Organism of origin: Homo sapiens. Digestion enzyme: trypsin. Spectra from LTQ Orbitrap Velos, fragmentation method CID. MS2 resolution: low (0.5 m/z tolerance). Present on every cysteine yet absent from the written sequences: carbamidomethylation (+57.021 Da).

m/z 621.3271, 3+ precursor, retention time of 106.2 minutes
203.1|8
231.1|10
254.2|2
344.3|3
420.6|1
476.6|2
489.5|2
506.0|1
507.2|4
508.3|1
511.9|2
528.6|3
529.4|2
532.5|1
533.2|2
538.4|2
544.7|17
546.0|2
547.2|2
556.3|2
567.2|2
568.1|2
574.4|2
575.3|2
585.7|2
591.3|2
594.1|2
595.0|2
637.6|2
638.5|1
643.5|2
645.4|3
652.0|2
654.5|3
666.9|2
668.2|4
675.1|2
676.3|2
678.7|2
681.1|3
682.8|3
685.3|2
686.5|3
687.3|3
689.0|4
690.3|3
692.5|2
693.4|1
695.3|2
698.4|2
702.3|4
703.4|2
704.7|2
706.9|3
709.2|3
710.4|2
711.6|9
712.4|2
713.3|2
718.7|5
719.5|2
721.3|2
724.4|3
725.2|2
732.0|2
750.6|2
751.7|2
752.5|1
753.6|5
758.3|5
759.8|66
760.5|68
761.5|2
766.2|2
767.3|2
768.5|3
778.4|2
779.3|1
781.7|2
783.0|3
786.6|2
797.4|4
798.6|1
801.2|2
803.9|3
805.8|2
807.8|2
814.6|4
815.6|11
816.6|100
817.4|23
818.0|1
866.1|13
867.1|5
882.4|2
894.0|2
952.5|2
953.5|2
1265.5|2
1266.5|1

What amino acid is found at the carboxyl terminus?
The residue is lysine (K).

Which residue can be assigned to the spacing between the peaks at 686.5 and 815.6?
The residue mass of glutamate (E) is 129.0, which matches the gap of 129.1.

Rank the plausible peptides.
MVLPNLLEHETMAEVK[Label:13C(6)15N(2)]
Match probability: 99%

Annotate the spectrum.
* 203.1 = a2+
* 231.1 = b2+
* 476.6 = y8++
* 544.7 = y14+++
* 654.5 = y11++
* 686.5 = y6+
* 711.6 = y12++
* 759.8 = y13++
* 797.4 = y7-H2O+
* 798.6 = y7-H2O+ iso1
* 815.6 = y7+
* 816.6 = y14++
* 866.1 = y15++

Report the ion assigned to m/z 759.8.
Assignment for m/z 759.8: y13++, i.e. the last 13 residues (PNLLEHETMAEVK), charge 2+.

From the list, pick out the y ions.
y6, y7, y8, y11, y12, y13, y14 and y15.

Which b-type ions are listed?
b2.

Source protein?
Secreted frizzled-related protein 1 (SFRP1, Q8N474), residues 76 to 91.